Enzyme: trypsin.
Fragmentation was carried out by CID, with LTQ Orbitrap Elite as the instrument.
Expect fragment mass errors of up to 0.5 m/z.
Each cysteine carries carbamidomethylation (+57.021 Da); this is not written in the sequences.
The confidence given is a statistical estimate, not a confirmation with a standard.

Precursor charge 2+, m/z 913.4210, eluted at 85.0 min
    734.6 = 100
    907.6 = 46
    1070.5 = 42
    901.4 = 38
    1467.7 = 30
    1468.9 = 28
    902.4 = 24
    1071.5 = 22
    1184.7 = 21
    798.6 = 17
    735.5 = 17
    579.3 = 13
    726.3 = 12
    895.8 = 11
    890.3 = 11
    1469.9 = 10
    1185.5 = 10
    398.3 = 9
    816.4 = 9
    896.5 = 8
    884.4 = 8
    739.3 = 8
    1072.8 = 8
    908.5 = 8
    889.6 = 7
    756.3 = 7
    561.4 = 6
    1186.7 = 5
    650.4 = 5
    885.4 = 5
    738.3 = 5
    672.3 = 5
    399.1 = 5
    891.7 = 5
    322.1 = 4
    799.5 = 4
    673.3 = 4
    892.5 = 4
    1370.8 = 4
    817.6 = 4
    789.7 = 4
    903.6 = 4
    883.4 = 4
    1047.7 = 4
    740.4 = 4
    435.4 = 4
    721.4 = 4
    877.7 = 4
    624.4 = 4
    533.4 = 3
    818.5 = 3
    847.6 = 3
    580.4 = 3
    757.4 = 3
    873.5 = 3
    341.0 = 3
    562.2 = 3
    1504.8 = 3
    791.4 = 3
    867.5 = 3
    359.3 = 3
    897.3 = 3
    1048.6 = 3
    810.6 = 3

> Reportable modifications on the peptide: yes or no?
No, none.

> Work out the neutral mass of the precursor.
1824.827 Da, which is the difference m/z − 1.00728 multiplied by 2.

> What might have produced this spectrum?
{"ETQPWNYPCAGSIFR": "99%"}

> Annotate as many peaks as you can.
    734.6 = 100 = y12++
    907.6 = 46 = y8+
    1070.5 = 42 = y9+
    901.4 = 38 = b7-H2O+
    1467.7 = 30 = y12+
    1468.9 = 28 = y12+ isotope
    902.4 = 24 = ?
    1071.5 = 22 = y9+ isotope
    1184.7 = 21 = y10+
    798.6 = 17 = y13++
    735.5 = 17 = ?
    579.3 = 13 = y5+
    726.3 = 12 = ?
    895.8 = 11 = ?
    890.3 = 11 = y8-NH3+
    1469.9 = 10 = ?
    1185.5 = 10 = y10+ isotope
    398.3 = 9 = ?
    816.4 = 9 = ?
    896.5 = 8 = ?
    884.4 = 8 = ?
    739.3 = 8 = b6-NH3+
    1072.8 = 8 = ?
    908.5 = 8 = y8+ isotope
    889.6 = 7 = ?
    756.3 = 7 = b6+
    561.4 = 6 = y5-H2O+
    1186.7 = 5 = ?
    650.4 = 5 = y6+
    885.4 = 5 = ?
    738.3 = 5 = b6-H2O+
    672.3 = 5 = ?
    399.1 = 5 = ?
    891.7 = 5 = ?
    322.1 = 4 = y2+
    799.5 = 4 = ?
    673.3 = 4 = ?
    892.5 = 4 = ?
    1370.8 = 4 = y11+
    817.6 = 4 = ?
    789.7 = 4 = ?
    903.6 = 4 = ?
    883.4 = 4 = ?
    1047.7 = 4 = ?
    740.4 = 4 = b6-NH3+ isotope
    435.4 = 4 = y3+
    721.4 = 4 = ?
    877.7 = 4 = ?
    624.4 = 4 = b5-H2O+
    533.4 = 3 = ?
    818.5 = 3 = ?
    847.6 = 3 = ?
    580.4 = 3 = y5+ isotope
    757.4 = 3 = b6+ isotope
    873.5 = 3 = ?
    341.0 = 3 = b3-H2O+
    562.2 = 3 = ?
    1504.8 = 3 = b13+
    791.4 = 3 = ?
    867.5 = 3 = ?
    359.3 = 3 = b3+
    897.3 = 3 = ?
    1048.6 = 3 = ?
    810.6 = 3 = ?